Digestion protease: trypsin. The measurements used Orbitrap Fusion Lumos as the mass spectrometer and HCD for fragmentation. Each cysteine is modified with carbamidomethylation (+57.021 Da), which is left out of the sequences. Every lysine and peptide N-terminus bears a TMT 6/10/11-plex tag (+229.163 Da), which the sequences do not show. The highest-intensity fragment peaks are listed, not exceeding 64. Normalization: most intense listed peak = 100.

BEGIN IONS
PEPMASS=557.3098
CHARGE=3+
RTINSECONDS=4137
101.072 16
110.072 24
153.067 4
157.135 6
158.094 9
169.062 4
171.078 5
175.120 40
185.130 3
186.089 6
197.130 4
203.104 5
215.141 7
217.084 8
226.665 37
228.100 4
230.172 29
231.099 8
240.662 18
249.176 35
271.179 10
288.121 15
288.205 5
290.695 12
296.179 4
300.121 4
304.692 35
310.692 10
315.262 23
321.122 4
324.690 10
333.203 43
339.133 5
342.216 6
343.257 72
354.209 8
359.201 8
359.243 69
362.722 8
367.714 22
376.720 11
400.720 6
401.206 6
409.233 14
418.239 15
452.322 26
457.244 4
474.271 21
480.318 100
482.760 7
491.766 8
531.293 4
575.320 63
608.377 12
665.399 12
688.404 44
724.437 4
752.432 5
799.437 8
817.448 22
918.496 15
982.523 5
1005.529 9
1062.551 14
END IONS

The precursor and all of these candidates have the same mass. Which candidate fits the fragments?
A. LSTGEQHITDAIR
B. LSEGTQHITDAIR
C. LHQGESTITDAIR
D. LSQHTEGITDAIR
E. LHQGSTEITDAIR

(E)
Counting the matched b and y ions gives 9 for A, 9 for B, 17 for C, 9 for D and 21 for E.

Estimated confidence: 99%
Peak labels:
imm Q	101.072
imm H	110.072
internal-AI-CO	157.135
y1-NH3	158.094
y1	175.120
internal-AI	185.130
internal-QG	186.089
internal-IT-H2O	197.130
internal-TE-CO	203.104
internal-IT	215.141
internal-TD	217.084
cleaved tag	230.172
internal-TE	231.099
b2 2+	240.662
y2-NH3	271.179
internal-TDA	288.121
y2	288.205
b3-NH3 2+	296.179
b3 2+	304.692
a1	315.262
b4-NH3 2+	324.690
b4 2+	333.203
y3-NH3	342.216
b1	343.257
y3	359.243
b5-H2O 2+	367.714
b5 2+	376.720
internal-ITDA	401.206
b6-H2O 2+	418.239
a2	452.322
y4-NH3	457.244
y4	474.271
b2	480.318
b7-H2O 2+	482.760
b7 2+	491.766
y5	575.320
b3	608.377
b4	665.399
y6	688.404
a5	724.437
b5	752.432
y7-H2O	799.437
y7	817.448
y8	918.496
b7	982.523
y9	1005.529
y10	1062.551